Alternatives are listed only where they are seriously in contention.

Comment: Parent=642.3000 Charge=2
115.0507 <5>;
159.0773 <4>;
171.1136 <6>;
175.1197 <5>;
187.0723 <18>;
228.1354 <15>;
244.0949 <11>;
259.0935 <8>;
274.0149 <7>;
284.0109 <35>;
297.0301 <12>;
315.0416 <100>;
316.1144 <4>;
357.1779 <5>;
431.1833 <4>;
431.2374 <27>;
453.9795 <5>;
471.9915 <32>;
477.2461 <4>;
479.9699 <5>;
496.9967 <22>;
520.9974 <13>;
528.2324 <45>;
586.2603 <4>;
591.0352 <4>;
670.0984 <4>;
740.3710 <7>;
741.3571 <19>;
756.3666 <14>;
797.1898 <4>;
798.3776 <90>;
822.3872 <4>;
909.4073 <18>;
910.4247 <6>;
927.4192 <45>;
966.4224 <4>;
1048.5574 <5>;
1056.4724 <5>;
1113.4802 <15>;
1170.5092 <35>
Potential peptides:
  IGGEEGGRPPEAD, probability 99%
Modified residues: none; Molecular formula: C52H82N16O22; Protein: Sphingomyelin phosphodiesterase 3 (SMPD3, Q9NY59); Protein positions: 247-259; Stretches of unproven order: G7-R8, P10-D13
Annotation:
115.05: int(GG)
171.11: b2
187.07: y2-H2O
228.14: b3
244.09: int(GGE)
259.09: int(EE)
316.11: y3-H2O
357.18: b4
431.18: y4
528.23: y5
741.36: y7
756.37: b8
798.38: y8
909.41: y9-H2O
927.42: y9
1056.47: y10
1113.48: y11
1170.51: y12

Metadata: Derived from Homo sapiens. The data were collected using HCD fragmentation.